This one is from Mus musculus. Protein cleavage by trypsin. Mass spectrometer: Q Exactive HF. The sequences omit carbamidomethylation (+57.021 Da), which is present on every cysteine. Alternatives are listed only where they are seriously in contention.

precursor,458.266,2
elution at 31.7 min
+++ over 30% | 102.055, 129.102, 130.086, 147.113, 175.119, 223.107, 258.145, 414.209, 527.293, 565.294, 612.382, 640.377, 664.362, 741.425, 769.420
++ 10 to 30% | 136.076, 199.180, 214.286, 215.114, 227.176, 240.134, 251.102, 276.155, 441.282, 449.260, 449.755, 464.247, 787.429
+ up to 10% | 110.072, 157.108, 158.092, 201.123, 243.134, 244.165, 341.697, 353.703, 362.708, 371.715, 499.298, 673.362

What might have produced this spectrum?
RQELLEK
Reliability: 95%
Other possibilities: n/a

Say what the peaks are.
y1 (147.113), b5 (640.377), y1-18 (129.102), b6 (769.420), b4 (527.293), y1-17 (130.086), y2-18 (258.145), immonium E (102.055), a5 (612.382), a6 (741.425), b3 (414.209), y2 (276.155), parent-17^2 (449.755), internal LL-28 (199.180), parent-18^2 (449.260), internal LL (227.176), a4 (499.298), internal EL (243.134)

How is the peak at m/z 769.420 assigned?
The annotation at m/z 769.420 is b6, which stands for the first 6 residues (RQELLE), charge 1+.